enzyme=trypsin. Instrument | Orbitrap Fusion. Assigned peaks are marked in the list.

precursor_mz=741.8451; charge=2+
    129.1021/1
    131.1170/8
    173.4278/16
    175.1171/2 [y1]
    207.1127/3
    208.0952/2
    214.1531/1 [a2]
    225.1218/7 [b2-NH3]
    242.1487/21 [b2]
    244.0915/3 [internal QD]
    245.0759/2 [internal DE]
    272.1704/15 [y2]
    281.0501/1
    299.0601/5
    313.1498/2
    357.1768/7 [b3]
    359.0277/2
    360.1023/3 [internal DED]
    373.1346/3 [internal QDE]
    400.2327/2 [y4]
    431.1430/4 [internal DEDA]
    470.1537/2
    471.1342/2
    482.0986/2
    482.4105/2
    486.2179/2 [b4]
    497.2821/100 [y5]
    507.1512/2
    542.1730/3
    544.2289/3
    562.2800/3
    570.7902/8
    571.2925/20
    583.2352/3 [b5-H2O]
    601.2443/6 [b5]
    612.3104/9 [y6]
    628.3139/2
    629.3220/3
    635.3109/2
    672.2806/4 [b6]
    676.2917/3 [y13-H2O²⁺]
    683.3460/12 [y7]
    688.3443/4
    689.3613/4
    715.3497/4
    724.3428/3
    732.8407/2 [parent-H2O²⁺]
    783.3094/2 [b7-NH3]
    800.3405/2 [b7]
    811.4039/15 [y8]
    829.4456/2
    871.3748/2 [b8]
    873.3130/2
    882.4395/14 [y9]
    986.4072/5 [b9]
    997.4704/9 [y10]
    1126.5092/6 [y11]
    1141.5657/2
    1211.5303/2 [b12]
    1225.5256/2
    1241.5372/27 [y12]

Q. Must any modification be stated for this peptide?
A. The answer is no.

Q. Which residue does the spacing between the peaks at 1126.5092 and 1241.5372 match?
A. Here the gap is 115.0280, a match for aspartate (D) with its residue mass of 115.0269.

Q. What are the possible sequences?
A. LQDEDAQADPGAPR
How sure: 99%
Lower-ranked matches: nothing close

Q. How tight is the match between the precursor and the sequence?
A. The error is +0.7 ppm, given a calculated m/z of 741.8446.